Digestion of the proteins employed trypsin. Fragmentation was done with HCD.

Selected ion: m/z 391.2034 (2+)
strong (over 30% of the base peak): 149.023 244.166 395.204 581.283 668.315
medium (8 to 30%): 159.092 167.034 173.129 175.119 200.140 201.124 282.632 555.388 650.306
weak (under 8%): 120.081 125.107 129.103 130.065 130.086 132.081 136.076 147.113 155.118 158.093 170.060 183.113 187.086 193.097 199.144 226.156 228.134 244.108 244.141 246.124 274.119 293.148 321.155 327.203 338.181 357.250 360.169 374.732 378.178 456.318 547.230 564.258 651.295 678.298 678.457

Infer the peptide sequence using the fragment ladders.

Precursor (2+) at m/z 391.2034: neutral mass 780.392 Da.

Beginning at water plus a proton (19.018), read the y ions from the C-terminus:
y1 175.119: +156.101 = R
y2 338.181: +163.062 = Y
y3 395.204: +57.023 = G
y4 581.283: +186.079 = W
y5 668.315: +87.032 = S
From the final y ion to the whole peptide (MH+): 113.08 = L/I

The assignment is LSWGYR, and calculation gives its mass as 780.392 Da. Caveat: nothing in these steps tells L from I.

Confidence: almost certain
Identified fragments:
- 136.076: immonium Y
- 158.093: y1-NH3
- 159.092: immonium W
- 173.129: a2
- 175.119: y1
- 183.113: b2-H2O
- 201.124: b2
- 244.108: internal-WG
- 246.124: internal-SW-CO
- 274.119: internal-SW
- 282.632: y4-NH3^2
- 321.155: y2-NH3
- 338.181: y2
- 378.178: y3-NH3
- 395.204: y3
- 564.258: y4-NH3
- 581.283: y4
- 650.306: y5-H2O
- 651.295: y5-NH3
- 668.315: y5